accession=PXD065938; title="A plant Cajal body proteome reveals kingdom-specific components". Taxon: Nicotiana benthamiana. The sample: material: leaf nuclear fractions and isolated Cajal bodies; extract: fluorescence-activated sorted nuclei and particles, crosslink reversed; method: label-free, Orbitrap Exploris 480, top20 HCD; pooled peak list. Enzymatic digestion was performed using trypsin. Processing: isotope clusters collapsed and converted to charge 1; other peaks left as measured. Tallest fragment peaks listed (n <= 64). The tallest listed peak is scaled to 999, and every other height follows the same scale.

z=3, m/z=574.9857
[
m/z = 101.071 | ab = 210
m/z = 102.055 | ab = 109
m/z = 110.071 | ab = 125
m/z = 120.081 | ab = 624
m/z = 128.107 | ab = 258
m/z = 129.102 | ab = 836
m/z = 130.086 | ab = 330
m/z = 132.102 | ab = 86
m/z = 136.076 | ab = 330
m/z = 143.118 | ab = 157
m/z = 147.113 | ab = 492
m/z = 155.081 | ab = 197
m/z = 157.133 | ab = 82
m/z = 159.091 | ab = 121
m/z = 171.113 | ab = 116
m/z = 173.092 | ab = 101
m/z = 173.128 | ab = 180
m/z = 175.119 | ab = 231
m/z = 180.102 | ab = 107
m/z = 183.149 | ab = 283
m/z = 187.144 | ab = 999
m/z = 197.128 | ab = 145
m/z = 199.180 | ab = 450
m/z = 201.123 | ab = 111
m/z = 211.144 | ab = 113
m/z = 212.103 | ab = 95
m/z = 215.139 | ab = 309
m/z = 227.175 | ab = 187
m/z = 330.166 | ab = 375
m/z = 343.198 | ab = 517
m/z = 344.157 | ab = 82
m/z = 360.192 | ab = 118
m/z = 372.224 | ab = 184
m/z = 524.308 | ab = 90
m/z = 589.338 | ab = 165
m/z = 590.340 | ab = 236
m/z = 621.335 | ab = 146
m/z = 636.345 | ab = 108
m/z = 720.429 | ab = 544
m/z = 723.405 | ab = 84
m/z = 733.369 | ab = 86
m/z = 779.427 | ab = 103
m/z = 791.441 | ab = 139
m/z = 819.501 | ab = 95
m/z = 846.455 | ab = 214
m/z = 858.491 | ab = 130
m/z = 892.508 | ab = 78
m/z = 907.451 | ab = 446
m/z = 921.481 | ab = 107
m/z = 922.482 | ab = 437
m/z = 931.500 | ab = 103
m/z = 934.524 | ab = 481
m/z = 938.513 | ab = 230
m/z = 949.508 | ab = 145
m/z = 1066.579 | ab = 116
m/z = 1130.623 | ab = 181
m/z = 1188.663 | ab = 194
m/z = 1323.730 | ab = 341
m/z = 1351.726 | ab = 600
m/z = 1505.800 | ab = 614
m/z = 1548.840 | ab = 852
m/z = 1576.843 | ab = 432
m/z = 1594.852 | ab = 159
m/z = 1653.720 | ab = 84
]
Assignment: [+26.0157]-RQIPDRPLWYPGAK (prob. 0.35)
Measured neutral mass: 1721.935 Da
Labelled peaks: 101.071 (immonium Q), 129.102 (y1-H2O), 130.086 (y1-NH3), 136.076 (immonium Y), 147.113 (y1), 159.091 (immonium W), 201.123 (y2-NH3), 372.224 (y4), 636.345 (b5), 931.500 (y8), 1188.663 (b9), 1323.730 (a10), 1351.726 (b10), 1505.800 (b12), 1548.840 (a13), 1576.843 (b13)